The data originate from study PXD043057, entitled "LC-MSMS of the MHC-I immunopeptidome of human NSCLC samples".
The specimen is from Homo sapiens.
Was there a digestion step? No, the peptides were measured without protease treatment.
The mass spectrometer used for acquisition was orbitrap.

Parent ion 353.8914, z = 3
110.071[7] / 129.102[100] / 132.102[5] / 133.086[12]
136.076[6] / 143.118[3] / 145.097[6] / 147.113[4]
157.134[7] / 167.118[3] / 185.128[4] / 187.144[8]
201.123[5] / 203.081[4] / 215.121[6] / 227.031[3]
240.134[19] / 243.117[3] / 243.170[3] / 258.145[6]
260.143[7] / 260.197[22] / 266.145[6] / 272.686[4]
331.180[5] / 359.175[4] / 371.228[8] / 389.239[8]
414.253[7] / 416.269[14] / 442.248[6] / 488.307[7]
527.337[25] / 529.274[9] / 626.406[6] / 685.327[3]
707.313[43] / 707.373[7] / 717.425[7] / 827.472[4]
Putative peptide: KMKAIVEKL
Match confidence: confident
Modified residues: none
Chemical formula: C48H90N12O12S
Theoretical neutral mass: 1058.6522 Da
Error: +0.2 ppm
Explained intensity: 17%
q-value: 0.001
Protein match: X-ray repair cross-complementing protein 6 (XRCC6, P12956)
Taxon: Homo sapiens
Measured neutral mass: 1058.652 Da
Identified fragments: y1 = 132.102; y2 = 260.197; y3 = 389.239; y4 = 488.307; b2 = 260.143; y2-NH3 = 243.170; y3-H2O = 371.228; b2-NH3 = 243.117; b4-NH3 = 442.248